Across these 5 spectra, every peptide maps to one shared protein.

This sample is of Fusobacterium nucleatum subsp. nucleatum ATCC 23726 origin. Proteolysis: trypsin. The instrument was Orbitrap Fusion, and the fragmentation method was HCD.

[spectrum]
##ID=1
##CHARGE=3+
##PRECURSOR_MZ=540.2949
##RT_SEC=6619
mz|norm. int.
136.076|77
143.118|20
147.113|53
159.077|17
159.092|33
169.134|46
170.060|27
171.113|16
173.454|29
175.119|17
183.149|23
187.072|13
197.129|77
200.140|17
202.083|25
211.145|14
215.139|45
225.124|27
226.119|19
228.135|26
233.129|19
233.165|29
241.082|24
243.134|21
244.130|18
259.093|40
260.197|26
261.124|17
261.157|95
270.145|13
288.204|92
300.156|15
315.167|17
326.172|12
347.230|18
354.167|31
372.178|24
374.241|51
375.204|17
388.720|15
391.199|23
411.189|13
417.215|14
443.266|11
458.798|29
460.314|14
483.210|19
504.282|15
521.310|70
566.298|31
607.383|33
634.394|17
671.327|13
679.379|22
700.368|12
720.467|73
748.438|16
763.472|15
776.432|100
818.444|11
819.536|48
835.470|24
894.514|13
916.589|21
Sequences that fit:
* ELEELGLSNIFINK (prob. 99%)
What each peak is:
- y1, 147.113
- a2, 215.139
- b2-H2O, 225.124
- b2, 243.134
- y2-NH3, 244.130
- y2, 261.157
- int. ELG, 300.156
- int. LSN, 315.167
- b3-H2O, 354.167
- b3, 372.178
- y3, 374.241
- int. NIF, 375.204
- b4-H2O, 483.210
- y4-NH3, 504.282
- y4, 521.310
- y5, 634.394
- b6, 671.327
- y6, 748.438
- y7-NH3, 818.444
- y7, 835.470
Likely interfering peptide: YPVIFLSLK, 2+, precursor 540.33. Ions: y2 260.197, b2 261.124, y3 347.230, y4 460.314, y5 607.383, y6 720.467, y7 819.536, y8 916.589

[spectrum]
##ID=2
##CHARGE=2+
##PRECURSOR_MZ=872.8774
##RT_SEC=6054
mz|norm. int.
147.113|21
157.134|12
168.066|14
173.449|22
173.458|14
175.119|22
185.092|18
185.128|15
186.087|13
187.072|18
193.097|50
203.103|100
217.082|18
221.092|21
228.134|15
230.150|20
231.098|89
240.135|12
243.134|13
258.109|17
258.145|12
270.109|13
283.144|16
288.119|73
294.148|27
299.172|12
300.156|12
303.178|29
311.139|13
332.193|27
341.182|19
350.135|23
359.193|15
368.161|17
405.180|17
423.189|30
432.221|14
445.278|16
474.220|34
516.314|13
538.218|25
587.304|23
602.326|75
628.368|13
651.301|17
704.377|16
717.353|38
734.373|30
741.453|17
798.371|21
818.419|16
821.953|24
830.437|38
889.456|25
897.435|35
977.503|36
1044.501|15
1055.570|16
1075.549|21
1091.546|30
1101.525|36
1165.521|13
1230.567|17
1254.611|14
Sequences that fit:
* TEGYEGFYFLDEM[+15.9949]K (prob. 99%)
What each peak is:
- y1, 147.113
- a2, 203.103
- y2-CH4SO, 230.150
- b2, 231.098
- b3-H2O, 270.109
- b3, 288.119
- y2, 294.148
- int. EGY, 350.135
- y3-CH4SO, 359.193
- int. GFY, 368.161
- y3-H2O, 405.180
- y3, 423.189
- y4-CH4SO, 474.220
- y4, 538.218
- y5-CH4SO, 587.304
- y5, 651.301
- y6-CH4SO, 734.373
- y6, 798.371
- y7-CH4SO, 897.435
- y8-CH4SO, 1044.501
- y9-CH4SO, 1101.525
- y9, 1165.521
- y10-CH4SO, 1230.567
Likely interfering peptide: GDTDTYNFLDGLEQR, 2+, precursor 872.40. Ions: y1 175.119, y2 303.178, y3 432.221, y5 602.326, y6 717.353, y7 830.437, y8 977.503, y9 1091.546, y10 1254.611

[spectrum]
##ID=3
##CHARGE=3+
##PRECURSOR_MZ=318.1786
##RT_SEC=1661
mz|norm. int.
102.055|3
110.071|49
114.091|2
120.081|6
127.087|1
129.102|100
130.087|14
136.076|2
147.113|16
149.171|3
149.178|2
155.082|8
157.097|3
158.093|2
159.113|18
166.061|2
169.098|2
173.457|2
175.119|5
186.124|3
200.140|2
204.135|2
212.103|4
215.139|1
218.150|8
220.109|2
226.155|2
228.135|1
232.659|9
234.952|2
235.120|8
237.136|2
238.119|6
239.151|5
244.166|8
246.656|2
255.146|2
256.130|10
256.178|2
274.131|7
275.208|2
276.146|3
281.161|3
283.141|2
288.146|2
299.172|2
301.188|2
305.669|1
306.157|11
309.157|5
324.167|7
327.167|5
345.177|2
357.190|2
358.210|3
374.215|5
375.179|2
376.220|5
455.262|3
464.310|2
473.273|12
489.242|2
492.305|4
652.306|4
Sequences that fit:
* GVSVHPGTAK (prob. 99%)
What each peak is:
- imm. H, 110.071
- int. PG-CO, 127.087
- a2, 129.102
- y1-NH3, 130.087
- y1, 147.113
- int. PG, 155.082
- b2, 157.097
- y2-H2O, 200.140
- y2, 218.150
- y5-H2O²⁺, 228.135
- int. HP, 235.120
- y7³⁺, 237.136
- int. PGT-H2O, 238.119
- int. PGT, 256.130
- y9³⁺, 299.172
- y3-H2O, 301.188
- y6²⁺, 305.669
- int. SVH-H2O, 306.157
- int. SVH, 324.167
- int. PGTA, 327.167
- y4-H2O, 358.210
- y4, 376.220
- y5-H2O, 455.262
- y5, 473.273

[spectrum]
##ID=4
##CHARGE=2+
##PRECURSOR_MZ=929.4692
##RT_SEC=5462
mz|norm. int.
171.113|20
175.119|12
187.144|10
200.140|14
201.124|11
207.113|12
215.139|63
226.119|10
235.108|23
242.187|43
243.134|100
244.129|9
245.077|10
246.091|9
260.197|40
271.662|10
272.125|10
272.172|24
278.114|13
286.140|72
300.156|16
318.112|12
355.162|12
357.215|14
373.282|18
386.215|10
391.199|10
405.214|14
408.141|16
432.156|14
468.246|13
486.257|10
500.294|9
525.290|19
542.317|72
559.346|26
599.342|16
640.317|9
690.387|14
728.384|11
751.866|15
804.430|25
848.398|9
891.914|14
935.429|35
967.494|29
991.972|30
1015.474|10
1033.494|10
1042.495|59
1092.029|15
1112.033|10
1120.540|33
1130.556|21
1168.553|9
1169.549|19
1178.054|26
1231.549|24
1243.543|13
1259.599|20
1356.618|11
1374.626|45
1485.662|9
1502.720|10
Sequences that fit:
* LELKDEYYNMGEIIK (prob. 99%)
What each peak is:
- a2, 215.139
- y2-H2O, 242.187
- b2, 243.134
- int. KD, 244.129
- int. DE, 245.077
- int. NM, 246.091
- y2, 260.197
- int. YN, 278.114
- int. GEI, 300.156
- int. MGE, 318.112
- int. LKD, 357.215
- y3, 373.282
- int. DEY, 408.141
- int. NMGE, 432.156
- int. ELKD, 486.257
- y5-NH3, 542.317
- y5, 559.346
- b5, 599.342
- y6, 690.387
- b6, 728.384
- y12²⁺, 751.866
- y7, 804.430
- y8, 967.494
- y9, 1130.556
- b9, 1168.553
- y10, 1259.599
- b11, 1356.618
- y11, 1374.626
- b12, 1485.662
- y12, 1502.720

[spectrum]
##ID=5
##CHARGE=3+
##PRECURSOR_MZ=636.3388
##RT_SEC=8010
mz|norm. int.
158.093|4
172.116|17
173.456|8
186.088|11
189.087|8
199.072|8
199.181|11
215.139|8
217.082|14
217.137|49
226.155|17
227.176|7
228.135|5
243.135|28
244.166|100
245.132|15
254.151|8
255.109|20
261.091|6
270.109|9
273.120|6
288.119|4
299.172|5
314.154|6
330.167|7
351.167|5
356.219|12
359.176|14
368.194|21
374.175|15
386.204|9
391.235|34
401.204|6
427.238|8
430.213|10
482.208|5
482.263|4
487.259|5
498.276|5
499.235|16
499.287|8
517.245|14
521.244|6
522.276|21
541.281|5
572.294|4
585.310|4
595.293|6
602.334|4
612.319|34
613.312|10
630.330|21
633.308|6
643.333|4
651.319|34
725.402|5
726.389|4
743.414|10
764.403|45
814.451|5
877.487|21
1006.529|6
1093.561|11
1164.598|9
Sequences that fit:
* MINASLIASEIIEMFPK (prob. 99%)
What each peak is:
- int. NA-CO, 158.093
- int. NA, 186.088
- int. SE-CO, 189.087
- int. SE-H2O, 199.072
- int. LI-CO, 199.181
- int. EI-CO, 215.139
- int. SE, 217.082
- a2, 217.137
- y2-H2O, 226.155
- int. LI, 227.176
- int. IN, 228.135
- int. EI, 243.135
- y2, 244.166
- b2, 245.132
- int. NAS-H2O, 255.109
- int. EM, 261.091
- int. ASE-H2O, 270.109
- int. NAS, 273.120
- int. ASE, 288.119
- int. INA, 299.172
- int. SEI, 330.167
- int. EII, 356.219
- b3, 359.176
- int. IEM, 374.175
- int. INAS, 386.204
- y3, 391.235
- int. IASE, 401.204
- b4, 430.213
- int. IIEM, 487.259
- b5-H2O, 499.235
- b5, 517.245
- int. IEMF, 521.244
- y4, 522.276
- a6, 602.334
- b6-H2O, 612.319
- b6, 630.330
- y5-H2O, 633.308
- y5, 651.319
- b7-H2O, 725.402
- b7-NH3, 726.389
- b7, 743.414
- y6, 764.403
- b8, 814.451
- y7, 877.487
- y8, 1006.529
- y9, 1093.561
- y10, 1164.598

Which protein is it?
Peptidase T (pepT, P58794).

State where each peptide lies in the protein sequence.
ELEELGLSNIFINK (46-59), GVSVHPGTAK (225-234), MINASLIASEIIEMFPK (237-253), TEGYEGFYFLDEMK (260-273), LELKDEYYNMGEIIK (318-332).

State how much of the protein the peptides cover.
Coverage = 70/412 residues = 17%.